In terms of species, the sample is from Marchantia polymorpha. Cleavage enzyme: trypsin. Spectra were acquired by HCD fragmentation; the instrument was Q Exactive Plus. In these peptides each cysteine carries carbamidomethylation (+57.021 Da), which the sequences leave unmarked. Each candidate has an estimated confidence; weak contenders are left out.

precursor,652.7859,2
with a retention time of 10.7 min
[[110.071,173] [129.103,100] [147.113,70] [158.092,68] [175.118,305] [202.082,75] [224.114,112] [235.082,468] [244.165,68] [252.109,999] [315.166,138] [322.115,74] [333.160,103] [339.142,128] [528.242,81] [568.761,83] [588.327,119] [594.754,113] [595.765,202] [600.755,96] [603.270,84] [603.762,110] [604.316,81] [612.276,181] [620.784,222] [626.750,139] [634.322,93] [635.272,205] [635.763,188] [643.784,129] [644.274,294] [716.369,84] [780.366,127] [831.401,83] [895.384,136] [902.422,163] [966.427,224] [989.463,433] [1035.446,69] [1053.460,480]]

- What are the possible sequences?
  NHSADSLM[Oxidation]SGGGR (prob. 99%)

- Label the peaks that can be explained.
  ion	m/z
Imm-H	110.07
y1-NH3	158.09
y1	175.12
internal-SGG	202.08
a2	224.11
b2-NH3	235.08
b2	252.11
b3-NH3	322.12
b3	339.14
y12++	595.77
prec-CH4SO++	620.78
prec-H2O++	643.78
prec-NH3++	644.27
y8-CH4SO	716.37
y8	780.37
y9	895.38
y10	966.43
y11-CH4SO	989.46
y11-H2O	1035.45
y11	1053.46

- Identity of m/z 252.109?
  m/z 252.109: b2, the first 2 residues (NH), charge 1+.

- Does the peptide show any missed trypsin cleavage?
  The peptide contains none.